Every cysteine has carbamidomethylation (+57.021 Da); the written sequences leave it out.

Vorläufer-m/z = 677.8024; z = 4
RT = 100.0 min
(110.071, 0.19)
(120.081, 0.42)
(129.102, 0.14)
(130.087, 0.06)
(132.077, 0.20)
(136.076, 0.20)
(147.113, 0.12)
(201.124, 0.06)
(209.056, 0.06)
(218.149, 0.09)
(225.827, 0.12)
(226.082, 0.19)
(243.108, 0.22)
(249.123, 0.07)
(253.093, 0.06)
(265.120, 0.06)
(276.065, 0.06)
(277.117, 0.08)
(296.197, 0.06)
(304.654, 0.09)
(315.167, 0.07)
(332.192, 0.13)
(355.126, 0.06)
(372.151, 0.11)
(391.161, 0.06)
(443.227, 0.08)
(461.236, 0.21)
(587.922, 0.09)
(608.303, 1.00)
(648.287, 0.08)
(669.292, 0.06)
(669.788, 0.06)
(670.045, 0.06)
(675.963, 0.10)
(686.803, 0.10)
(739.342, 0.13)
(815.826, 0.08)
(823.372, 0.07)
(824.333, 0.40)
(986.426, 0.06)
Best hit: NQEYETLDHLECD(-18.01)LNLMFENAK (confidence 0.20); else NQEYETLD(-18.01)HLECDLNLMFENAK (confidence 0.05); else NQEYET(-18.01)LDHLECDLNLMFENAK (confidence 0.05)
Localization is not certain.
Observed mass: 2707.180 Da
Explained peaks for the first candidate: 608.303 y5, 120.081 F immonium, 243.108 b2, 461.236 y4, 136.076 Y immonium, 110.071 H immonium, 226.082 b2-NH3, 129.102 y1-H2O, 332.192 y3, 739.342 y6, 147.113 y1, 372.151 b3, 686.803 b11++, 304.654 y5++, 218.149 y2, 443.227 y4-H2O, 277.117 int. FE, 315.167 y3-NH3, 249.123 int. FE-CO, 201.124 y2-NH3, 355.126 b3-NH3, 253.093 int. DH, 130.087 y1-NH3, 391.161 int. FEN

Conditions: This sample is of Homo sapiens origin. Proteolytic enzyme: trypsin. Mass spectrometer: Q Exactive. Fragmentation method: HCD.